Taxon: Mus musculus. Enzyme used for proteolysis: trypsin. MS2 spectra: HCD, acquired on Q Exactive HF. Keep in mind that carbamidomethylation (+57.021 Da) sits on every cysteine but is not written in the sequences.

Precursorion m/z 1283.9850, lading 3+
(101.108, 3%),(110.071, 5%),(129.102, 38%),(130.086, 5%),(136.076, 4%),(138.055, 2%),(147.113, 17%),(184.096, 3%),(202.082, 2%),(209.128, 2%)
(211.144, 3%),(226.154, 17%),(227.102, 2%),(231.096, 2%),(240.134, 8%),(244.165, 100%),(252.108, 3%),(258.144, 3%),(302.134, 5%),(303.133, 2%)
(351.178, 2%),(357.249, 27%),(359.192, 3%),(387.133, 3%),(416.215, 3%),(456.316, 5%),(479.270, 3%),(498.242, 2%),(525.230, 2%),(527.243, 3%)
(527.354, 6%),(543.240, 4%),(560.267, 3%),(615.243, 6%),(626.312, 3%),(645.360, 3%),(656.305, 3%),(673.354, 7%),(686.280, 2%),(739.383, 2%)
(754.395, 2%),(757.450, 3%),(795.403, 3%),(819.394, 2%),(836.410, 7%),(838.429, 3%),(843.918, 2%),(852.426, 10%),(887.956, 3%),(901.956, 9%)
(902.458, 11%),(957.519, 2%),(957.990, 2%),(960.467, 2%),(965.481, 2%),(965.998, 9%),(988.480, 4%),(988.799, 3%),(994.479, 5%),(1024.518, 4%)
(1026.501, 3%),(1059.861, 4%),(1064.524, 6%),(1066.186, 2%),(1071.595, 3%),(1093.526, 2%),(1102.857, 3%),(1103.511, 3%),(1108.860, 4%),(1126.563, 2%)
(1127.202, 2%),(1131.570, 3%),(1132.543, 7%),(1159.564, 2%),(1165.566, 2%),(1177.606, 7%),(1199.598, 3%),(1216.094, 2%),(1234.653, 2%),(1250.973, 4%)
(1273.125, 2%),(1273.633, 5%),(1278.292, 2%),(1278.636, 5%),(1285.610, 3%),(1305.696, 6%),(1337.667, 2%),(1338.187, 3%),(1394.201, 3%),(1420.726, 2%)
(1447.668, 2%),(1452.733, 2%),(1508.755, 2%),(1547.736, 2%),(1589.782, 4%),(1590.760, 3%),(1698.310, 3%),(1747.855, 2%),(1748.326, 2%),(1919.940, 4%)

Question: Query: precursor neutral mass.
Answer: With 1.00728 as the proton mass, (m/z − 1.00728) × 3 = 3848.933 Da.

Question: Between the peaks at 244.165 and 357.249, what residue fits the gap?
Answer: The gap comes to 113.084. The residue that fits is leucine or isoleucine (L/I), residue mass 113.084.

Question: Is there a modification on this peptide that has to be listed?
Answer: Yes. To report: succinylation on K8.

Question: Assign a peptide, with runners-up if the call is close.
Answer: KETSNLYK(+100.02)IQFHNVKPECLDAYNSLTEAVLPK, almost certain, 99%

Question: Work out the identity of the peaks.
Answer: y(2) (244.165), y(1)-H2O (129.102), y(3) (357.249), y(2)-H2O (226.154), y(1) (147.113), b(14)^2+ isotope (902.458), b(13)^2+ (852.426), b(14)^2+ (901.956), b(15)^2+ (965.998), b(2)-H2O (240.134), b(6) (673.354), b(9) (1177.606), b(7) (836.410), y(12) (1305.696), y(5) (527.354), b(8) (1064.524), int(PECLD) (615.243), y(1)-NH3 (130.086), b(20)^2+ isotope (1273.633), y(4) (456.316), int(TEA) (302.134), H immonium (110.071), parent-NH3^3+ isotope (1278.636), b(12) (1589.782), y(17) (1919.940), b(5)-NH3 (543.240), Y immonium (136.076), y(18)^2+ (1024.518), b(2) (258.144), int(PEC) (387.133), int(TSNL) (416.215), a(1) (101.108), b(12)^2+ (795.403), b(3) (359.192), int(HN) (252.108), y(7) (757.450), y(10) (1071.595), int(HNVK) (479.270), y(15)-H2O^2+ (838.429), b(5) (560.267), y(21)^2+ (1199.598), int(LP) (211.144), b(20)^2+ (1273.125), int(ET) (231.096), int(FHNV) (498.242), b(11) (1452.733), int(HNV) (351.178), int(PECLDA) (686.280), y(13) (1420.726), y(17)^2+ (960.467), b(13)-NH3^2+ (843.918), b(7)-NH3 (819.394), int(PE) (227.102), parent-NH3^3+ (1278.292), int(SN) (202.082), y(11) (1234.653)

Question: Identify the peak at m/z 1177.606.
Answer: The ion b(9) accounts for m/z 1177.606: the first 9 residues (KETSNLYKI), charge 1+.

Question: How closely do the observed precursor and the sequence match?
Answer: The deviation from the calculated m/z of 1283.9838 is +1.0 ppm.